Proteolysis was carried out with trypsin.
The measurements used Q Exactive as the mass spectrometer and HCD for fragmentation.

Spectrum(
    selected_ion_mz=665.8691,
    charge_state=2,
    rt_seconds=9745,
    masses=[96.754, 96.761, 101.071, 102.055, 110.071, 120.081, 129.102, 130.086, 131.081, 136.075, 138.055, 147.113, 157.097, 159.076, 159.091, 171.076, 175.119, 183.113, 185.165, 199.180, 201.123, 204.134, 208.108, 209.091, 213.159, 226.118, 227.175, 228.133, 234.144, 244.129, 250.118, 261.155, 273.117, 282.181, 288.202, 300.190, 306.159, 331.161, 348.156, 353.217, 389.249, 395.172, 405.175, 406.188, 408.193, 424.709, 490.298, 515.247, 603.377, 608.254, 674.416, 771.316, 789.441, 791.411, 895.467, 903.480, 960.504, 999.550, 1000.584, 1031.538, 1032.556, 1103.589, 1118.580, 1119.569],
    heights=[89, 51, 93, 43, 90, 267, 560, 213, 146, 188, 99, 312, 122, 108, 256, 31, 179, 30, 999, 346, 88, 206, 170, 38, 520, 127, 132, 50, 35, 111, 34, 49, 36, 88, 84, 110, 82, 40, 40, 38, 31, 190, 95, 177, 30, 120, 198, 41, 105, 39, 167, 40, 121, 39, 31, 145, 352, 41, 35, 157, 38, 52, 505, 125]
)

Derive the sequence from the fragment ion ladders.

The 2+ precursor ion, m/z 665.8691, has neutral mass 1329.724 Da.

y series, reading in from the C-terminus, initial value water plus a proton (19.018):
y1 175.119: +156.101 = R
y2 288.202: +113.083 = L/I
y3 389.249: +101.047 = T
y4 490.298: +101.049 = T
y5 603.377: +113.079 = L/I
y6 674.416: +71.039 = A
y7 789.441: +115.025 = D
y8 903.480: +114.039 = N
y9 960.504: +57.024 = G
y10 1031.538: +71.034 = A
y11 1118.580: +87.042 = S
From the last y ion to the whole peptide (MH+): 212.15 = possibly L/I + V

b series, N-terminal residue first, counted from a proton (1.007):
b2 213.159: +212.152 = possibly L/I + V
b3 300.190: +87.031 = S

These singly charged ions give only part of the sequence: [212.152 Da]SAGNDALTTLR. L is written for L/I.

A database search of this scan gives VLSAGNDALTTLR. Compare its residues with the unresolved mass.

212.152: VL, 212.152 by calculation
The whole peptide comes to 1329.725 Da, against 1329.724 measured.

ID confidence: 99%
Fragment annotation: SA-28 internal at 131.081 | SA internal at 159.076 | y1 at 175.119 | LS-18 internal at 183.113 | a2 at 185.165 | LS internal at 201.123 | b2 at 213.159 | b3-18 at 282.181 | y2 at 288.202 | b3 at 300.190 | b4-18 at 353.217 | y3 at 389.249 | y4 at 490.298 | y5 at 603.377 | y6 at 674.416 | y7 at 789.441 | y8 at 903.480 | y9 at 960.504 | y10 at 1031.538 | y11 at 1118.580